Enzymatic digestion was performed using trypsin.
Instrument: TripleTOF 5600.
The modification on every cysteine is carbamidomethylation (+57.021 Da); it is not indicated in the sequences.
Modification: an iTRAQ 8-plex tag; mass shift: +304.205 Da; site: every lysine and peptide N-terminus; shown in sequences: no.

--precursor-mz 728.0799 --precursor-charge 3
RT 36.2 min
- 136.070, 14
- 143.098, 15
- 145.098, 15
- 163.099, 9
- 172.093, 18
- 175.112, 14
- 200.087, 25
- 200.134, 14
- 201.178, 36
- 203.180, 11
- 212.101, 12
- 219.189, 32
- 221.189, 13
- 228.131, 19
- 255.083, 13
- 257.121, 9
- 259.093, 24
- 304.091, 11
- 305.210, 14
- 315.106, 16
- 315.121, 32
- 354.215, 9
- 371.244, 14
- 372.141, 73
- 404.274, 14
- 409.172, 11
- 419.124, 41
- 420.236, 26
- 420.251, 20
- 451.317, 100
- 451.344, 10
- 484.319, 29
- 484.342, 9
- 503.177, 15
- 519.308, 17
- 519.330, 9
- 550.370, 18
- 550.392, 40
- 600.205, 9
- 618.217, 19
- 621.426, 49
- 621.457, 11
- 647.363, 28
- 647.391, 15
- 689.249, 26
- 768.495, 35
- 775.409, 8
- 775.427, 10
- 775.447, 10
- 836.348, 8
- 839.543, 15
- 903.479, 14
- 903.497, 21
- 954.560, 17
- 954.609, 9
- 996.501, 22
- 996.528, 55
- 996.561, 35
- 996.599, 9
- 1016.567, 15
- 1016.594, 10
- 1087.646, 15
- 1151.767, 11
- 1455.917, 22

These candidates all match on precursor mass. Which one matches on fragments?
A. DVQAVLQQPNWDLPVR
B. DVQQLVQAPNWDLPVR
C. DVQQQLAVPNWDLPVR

C, peptide DVQQQLAVPNWDLPVR.

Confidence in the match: confident, 99%
Peak assignments: 305.210 -> cleaved tag, 354.215 -> y3-NH3, 371.244 -> y3, 420.236 -> b1, 484.319 -> y4, 519.308 -> b2, 647.363 -> b3, 775.427 -> b4, 903.479 -> b5, 996.528 -> y8, 1016.567 -> b6